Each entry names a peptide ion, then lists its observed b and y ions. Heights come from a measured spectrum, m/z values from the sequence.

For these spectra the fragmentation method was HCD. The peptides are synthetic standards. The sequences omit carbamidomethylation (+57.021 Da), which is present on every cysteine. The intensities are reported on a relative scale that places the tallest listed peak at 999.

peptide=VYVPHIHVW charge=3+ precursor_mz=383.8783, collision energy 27
BEGIN PEAKS
205.097 / 195 [y1]
263.139 / 251 [b2]
304.166 / 101 [y2]
346.187 / 110 [y5++]
362.207 / 11 [b3]
394.714 / 999 [y6++]
423.735 / 28 [b7++]
441.224 / 124 [y3]
444.248 / 113 [y7++]
525.780 / 53 [y8++]
554.309 / 90 [y4]
596.319 / 9 [b5]
691.367 / 105 [y5]
709.403 / 12 [b6]
788.420 / 605 [y6]
846.462 / 58 [b7]
887.489 / 9 [y7]
END PEAKS

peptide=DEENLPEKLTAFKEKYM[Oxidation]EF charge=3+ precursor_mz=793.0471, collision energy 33
BEGIN PEAKS
166.086 / 245 [y1]
245.077 / 999 [b2]
295.129 / 22 [y2]
374.119 / 376 [b3]
442.164 / 122 [y3]
488.162 / 361 [b4]
495.734 / 33 [y7++]
601.246 / 185 [b5]
604.786 / 50 [y9++]
605.228 / 41 [y4]
655.310 / 26 [y10++]
694.341 / 33 [b12++]
711.852 / 24 [y11++]
733.323 / 78 [y5]
775.900 / 84 [y12++]
840.421 / 27 [y13++]
862.365 / 118 [y6]
888.948 / 353 [y14++]
945.490 / 48 [y15++]
990.460 / 79 [y7]
1002.511 / 41 [y16++]
1067.032 / 39 [y17++]
1068.521 / 40 [b9]
1137.529 / 67 [y8]
1208.566 / 59 [y9]
1309.613 / 45 [y10]
1422.697 / 15 [y11]
END PEAKS

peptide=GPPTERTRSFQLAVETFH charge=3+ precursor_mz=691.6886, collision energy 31
BEGIN PEAKS
155.081 / 38 [b2]
156.077 / 999 [y1]
303.145 / 112 [y2]
404.193 / 37 [y3]
448.241 / 14 [b8++]
482.225 / 4 [b5]
491.757 / 7 [b9++]
533.235 / 13 [y4]
565.291 / 6 [b10++]
629.320 / 17 [b11++]
632.304 / 10 [y5]
638.326 / 9 [b6]
685.862 / 20 [b12++]
703.341 / 15 [y6]
721.381 / 72 [b13++]
770.915 / 53 [b14++]
796.421 / 7 [y13++]
816.425 / 7 [y7]
835.436 / 168 [b15++]
885.960 / 187 [b16++]
895.474 / 6 [b8]
959.495 / 310 [b17++]
959.992 / 351 [y16++]
END PEAKS

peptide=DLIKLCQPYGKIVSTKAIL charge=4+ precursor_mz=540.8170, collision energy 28
BEGIN PEAKS
132.102 / 70 [y1]
229.118 / 267 [b2]
245.186 / 23 [y2]
342.202 / 38 [b3]
372.210 / 11 [b6++]
430.599 / 181 [y12+++]
436.239 / 16 [b7++]
444.318 / 12 [y4]
470.297 / 10 [b4]
486.826 / 8 [y9++]
515.337 / 38 [y10++]
545.366 / 13 [y5]
583.381 / 20 [b5]
596.869 / 55 [y11++]
607.022 / 173 [y16+++]
632.398 / 106 [y6]
644.717 / 827 [y17+++]
645.395 / 999 [y12++]
658.855 / 12 [b11++]
677.055 / 21 [b18+++]
715.397 / 41 [b12++]
731.466 / 60 [y7]
743.412 / 91 [b6]
789.440 / 12 [y14++]
844.550 / 27 [y8]
845.982 / 67 [y15++]
871.471 / 41 [b7]
END PEAKS

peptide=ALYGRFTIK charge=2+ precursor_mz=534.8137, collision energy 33
BEGIN PEAKS
147.113 / 395 [y1]
185.128 / 237 [b2]
260.197 / 90 [y2]
348.192 / 13 [b3]
354.695 / 3 [b6++]
361.245 / 22 [y3]
405.213 / 25 [b4]
405.219 / 25 [b7++]
442.753 / 315 [y7++]
499.295 / 270 [y8++]
508.313 / 19 [y4]
561.314 / 52 [b5]
664.414 / 21 [y5]
708.383 / 39 [b6]
721.436 / 369 [y6]
809.430 / 333 [b7]
884.499 / 999 [y7]
922.515 / 200 [b8]
997.583 / 52 [y8]
END PEAKS

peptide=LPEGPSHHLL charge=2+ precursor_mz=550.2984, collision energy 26
BEGIN PEAKS
132.102 / 6 [y1]
211.144 / 77 [b2]
245.186 / 47 [y2]
340.187 / 55 [b3]
352.198 / 4 [y6++]
380.709 / 10 [y7++]
382.245 / 52 [y3]
397.208 / 29 [b4]
428.209 / 287 [b8++]
445.230 / 40 [y8++]
484.751 / 313 [b9++]
493.756 / 999 [y9++]
494.261 / 436 [b5]
519.304 / 15 [y4]
606.336 / 3 [y5]
703.389 / 56 [y6]
718.352 / 64 [b7]
760.410 / 159 [y7]
855.411 / 81 [b8]
889.453 / 134 [y8]
986.505 / 60 [y9]
END PEAKS

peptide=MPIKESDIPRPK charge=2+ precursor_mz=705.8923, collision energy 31
BEGIN PEAKS
147.113 / 65 [y1]
229.101 / 261 [b2]
244.166 / 103 [y2]
342.185 / 611 [b3]
400.267 / 31 [y3]
470.280 / 176 [b4]
471.256 / 47 [y8++]
497.319 / 491 [y4]
535.304 / 469 [y9++]
584.313 / 120 [b10++]
591.846 / 156 [y10++]
599.322 / 155 [b5]
610.404 / 679 [y5]
632.840 / 41 [b11++]
640.372 / 873 [y11++]
686.354 / 63 [b6]
725.430 / 122 [y6]
801.381 / 245 [b7]
812.462 / 573 [y7]
914.465 / 179 [b8]
941.505 / 999 [y8]
1069.600 / 722 [y9]
1167.619 / 40 [b10]
1182.684 / 290 [y10]
1279.737 / 112 [y11]
END PEAKS

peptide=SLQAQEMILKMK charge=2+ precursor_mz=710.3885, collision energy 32
BEGIN PEAKS
147.113 / 228 [y1]
201.123 / 596 [b2]
278.153 / 500 [y2]
329.182 / 487 [b3]
400.219 / 231 [b4]
406.248 / 506 [y3]
510.783 / 33 [y8++]
519.332 / 513 [y4]
528.278 / 74 [b5]
546.301 / 86 [y9++]
610.331 / 250 [y10++]
632.416 / 250 [y5]
657.320 / 96 [b6]
666.873 / 80 [y11++]
763.457 / 361 [y6]
788.361 / 71 [b7]
892.499 / 477 [y7]
901.445 / 64 [b8]
1014.529 / 21 [b9]
1020.558 / 488 [y8]
1091.595 / 999 [y9]
1219.654 / 300 [y10]
1273.664 / 37 [b11]
END PEAKS

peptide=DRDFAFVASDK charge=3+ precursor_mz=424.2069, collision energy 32
BEGIN PEAKS
147.113 / 482 [y1]
175.090 / 763 [y3++]
262.140 / 326 [y2]
272.135 / 31 [b2]
349.172 / 498 [y3]
387.162 / 322 [b3]
420.209 / 999 [y4]
519.277 / 540 [y5]
534.231 / 500 [b4]
605.268 / 947 [b5]
666.346 / 171 [y6]
752.336 / 607 [b6]
END PEAKS

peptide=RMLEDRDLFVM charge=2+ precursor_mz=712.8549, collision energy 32
BEGIN PEAKS
150.058 / 118 [y1]
458.719 / 999 [b7++]
515.261 / 140 [b8++]
530.276 / 226 [b4]
588.795 / 566 [b9++]
638.329 / 496 [b10++]
645.302 / 382 [b5]
780.407 / 337 [y6]
895.434 / 215 [y7]
1268.601 / 259 [y10]
END PEAKS

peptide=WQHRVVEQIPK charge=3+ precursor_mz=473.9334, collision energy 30
BEGIN PEAKS
147.113 / 156 [y1]
244.166 / 999 [y2]
304.656 / 34 [b4++]
315.145 / 66 [b2]
354.190 / 35 [b5++]
357.250 / 20 [y3]
403.725 / 34 [b6++]
484.798 / 48 [y8++]
485.308 / 47 [y4]
532.275 / 358 [b8++]
553.327 / 468 [y9++]
588.817 / 40 [b9++]
614.351 / 53 [y5]
617.357 / 299 [y10++]
713.419 / 12 [y6]
806.442 / 15 [b6]
812.488 / 13 [y7]
935.485 / 68 [b7]
1063.543 / 104 [b8]
END PEAKS

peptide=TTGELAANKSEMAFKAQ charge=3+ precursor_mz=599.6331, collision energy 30
BEGIN PEAKS
147.076 / 404 [y1]
203.103 / 703 [b2]
218.114 / 206 [y2]
260.124 / 70 [b3]
282.661 / 16 [y5++]
346.208 / 289 [y3]
348.181 / 30 [y6++]
389.167 / 189 [b4]
493.277 / 259 [y4]
502.251 / 67 [b5]
520.266 / 103 [y9++]
551.772 / 28 [b11++]
564.314 / 310 [y5]
573.288 / 85 [b6]
577.287 / 155 [y10++]
612.806 / 340 [y11++]
644.325 / 16 [b7]
648.324 / 689 [y12++]
695.354 / 230 [y6]
704.866 / 510 [y13++]
769.388 / 164 [y14++]
790.393 / 35 [b15++]
797.898 / 999 [y15++]
824.397 / 103 [y7]
848.422 / 110 [y16++]
911.429 / 194 [y8]
1039.524 / 42 [y9]
1102.537 / 72 [b11]
1153.567 / 43 [y10]
1224.604 / 44 [y11]
1295.641 / 19 [y12]
END PEAKS

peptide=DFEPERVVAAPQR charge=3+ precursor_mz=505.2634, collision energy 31
BEGIN PEAKS
175.119 / 40 [y1]
200.619 / 19 [y3++]
263.103 / 138 [b2]
303.178 / 4 [y2]
392.145 / 26 [b3]
400.230 / 75 [y3]
448.775 / 44 [y8++]
471.267 / 29 [y4]
513.296 / 18 [y9++]
542.305 / 121 [y5]
561.823 / 999 [y10++]
626.344 / 416 [y11++]
641.373 / 22 [y6]
699.878 / 4 [y12++]
740.441 / 14 [y7]
774.342 / 7 [b6]
873.410 / 23 [b7]
1043.516 / 5 [b9]
END PEAKS